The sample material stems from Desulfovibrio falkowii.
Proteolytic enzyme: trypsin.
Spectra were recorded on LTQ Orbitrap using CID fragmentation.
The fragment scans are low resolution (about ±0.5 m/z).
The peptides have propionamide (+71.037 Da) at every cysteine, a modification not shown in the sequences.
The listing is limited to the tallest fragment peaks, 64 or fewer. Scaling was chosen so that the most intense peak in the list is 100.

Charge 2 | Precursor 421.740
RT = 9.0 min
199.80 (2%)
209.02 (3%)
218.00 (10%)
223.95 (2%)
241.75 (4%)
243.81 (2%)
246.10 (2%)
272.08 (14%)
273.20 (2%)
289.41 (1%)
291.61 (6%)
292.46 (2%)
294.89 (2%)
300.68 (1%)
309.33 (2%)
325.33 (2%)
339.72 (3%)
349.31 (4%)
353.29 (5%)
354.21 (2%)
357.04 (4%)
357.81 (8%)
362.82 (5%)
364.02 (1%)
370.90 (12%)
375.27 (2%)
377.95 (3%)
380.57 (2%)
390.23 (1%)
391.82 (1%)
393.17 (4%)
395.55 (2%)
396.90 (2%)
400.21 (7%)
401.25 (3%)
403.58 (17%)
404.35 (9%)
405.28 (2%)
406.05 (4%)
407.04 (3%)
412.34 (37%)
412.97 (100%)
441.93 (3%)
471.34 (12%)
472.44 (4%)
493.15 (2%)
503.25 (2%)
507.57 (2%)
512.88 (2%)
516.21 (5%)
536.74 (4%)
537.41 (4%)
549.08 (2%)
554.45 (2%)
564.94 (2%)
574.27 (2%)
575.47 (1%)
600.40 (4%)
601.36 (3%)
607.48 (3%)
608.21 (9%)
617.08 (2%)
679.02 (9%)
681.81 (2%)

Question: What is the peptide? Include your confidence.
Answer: QPTNLAAK
Reliability: 95%

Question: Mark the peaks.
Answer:
- y2, 218.00
- y5, 516.21
- b5, 554.45
- y3-NH3, 272.08
- y6-NH3, 600.40
- b2-NH3, 209.02
- b5-NH3, 537.41
- b6-NH3, 608.21
- prec-H2O++, 412.97